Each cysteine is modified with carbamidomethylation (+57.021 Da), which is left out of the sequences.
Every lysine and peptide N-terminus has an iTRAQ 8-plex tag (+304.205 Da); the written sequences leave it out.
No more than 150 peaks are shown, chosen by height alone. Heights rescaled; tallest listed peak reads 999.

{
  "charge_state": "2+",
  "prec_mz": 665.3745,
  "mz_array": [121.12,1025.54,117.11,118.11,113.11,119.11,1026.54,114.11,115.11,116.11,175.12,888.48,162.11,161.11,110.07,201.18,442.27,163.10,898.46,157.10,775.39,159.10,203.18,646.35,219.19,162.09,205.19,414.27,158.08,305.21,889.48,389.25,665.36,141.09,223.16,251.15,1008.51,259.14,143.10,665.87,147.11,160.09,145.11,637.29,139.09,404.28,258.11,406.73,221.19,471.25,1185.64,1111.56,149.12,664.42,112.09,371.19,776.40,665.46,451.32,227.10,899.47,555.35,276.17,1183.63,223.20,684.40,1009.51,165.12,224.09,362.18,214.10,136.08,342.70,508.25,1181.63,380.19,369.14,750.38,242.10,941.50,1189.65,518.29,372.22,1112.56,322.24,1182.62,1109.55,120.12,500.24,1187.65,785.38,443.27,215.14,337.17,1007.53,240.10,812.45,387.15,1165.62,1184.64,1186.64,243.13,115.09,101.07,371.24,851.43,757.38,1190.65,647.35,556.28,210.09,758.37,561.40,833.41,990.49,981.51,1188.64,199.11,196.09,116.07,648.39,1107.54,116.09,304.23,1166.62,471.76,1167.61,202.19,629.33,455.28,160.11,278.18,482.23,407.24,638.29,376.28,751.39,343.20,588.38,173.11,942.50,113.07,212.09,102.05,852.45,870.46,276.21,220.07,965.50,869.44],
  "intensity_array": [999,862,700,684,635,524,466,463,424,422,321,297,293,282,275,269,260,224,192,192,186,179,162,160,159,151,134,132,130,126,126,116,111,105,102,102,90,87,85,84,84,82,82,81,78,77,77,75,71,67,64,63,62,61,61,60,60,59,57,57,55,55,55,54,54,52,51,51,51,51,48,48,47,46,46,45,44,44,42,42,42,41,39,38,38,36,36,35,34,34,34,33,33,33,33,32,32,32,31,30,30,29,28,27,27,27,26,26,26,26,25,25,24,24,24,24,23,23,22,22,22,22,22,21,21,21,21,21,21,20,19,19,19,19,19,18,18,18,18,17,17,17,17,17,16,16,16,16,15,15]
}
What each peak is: y1 +R at 175.12 | y2 +T at 276.17 | y3 +L at 389.25 | y4 +E at 518.29 | y5 +Q at 646.35 | y6 +E at 775.39 | y7 +I at 888.48 | b1 +H at 442.27 | b2 +I at 555.35 | b3 +E at 684.40 | b4 +Q at 812.45 | b4^2 at 406.73 | b5 +E at 941.50 | b5^2 at 471.25 | y2-NH3 at 259.14 | y3-H2O at 371.24 | y3-NH3 at 372.22 | y5-NH3 at 629.33 | y6-H2O at 757.38 | y6-NH3 at 758.37 | y7-H2O at 870.46 | a1 at 414.27 | EQE-H2O internal at 369.14 | IEQ internal at 371.19 | EQE internal at 387.15 | imm(Q) at 101.07 | imm(E) at 102.05 | imm(H) at 110.07 | imm(R-NH3) at 112.09 | reporter at 113.11 | reporter at 114.11 | reporter at 115.11 | reporter at 116.11 | reporter at 117.11 | reporter at 118.11 | reporter at 119.11 | reporter at 120.12 | reporter at 121.12 | b1 iso1 at 443.27 | b5^2 iso1 at 471.76 | y6 iso1 at 776.40 | y7 iso1 at 889.48 | b5 iso1 at 942.50
Top hit: HIEQELTR, 0.99
PTMs: only the fixed ones | Molecular formula: C50[13C]7H96N17[15N]O18 | Theoretical neutral mass: 1328.7355 Da | Error: -0.8 ppm | Matched intensity: 50% | Cleavages seen: 7 of 7 | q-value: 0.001 | Protein's organism: Phaeodactylum tricornutum | Neutral mass: 1328.734 Da | Order taken from the database: none

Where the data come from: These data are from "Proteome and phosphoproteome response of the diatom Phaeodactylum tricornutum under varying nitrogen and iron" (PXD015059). The origin of the sample is Phaeodactylum tricornutum. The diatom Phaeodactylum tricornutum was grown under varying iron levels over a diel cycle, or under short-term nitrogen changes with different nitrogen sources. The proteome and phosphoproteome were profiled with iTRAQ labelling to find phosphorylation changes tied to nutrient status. Recorded for this sample: material: cells. Proteolysis: trypsin. The mass spectrometer was LTQ Orbitrap Velos.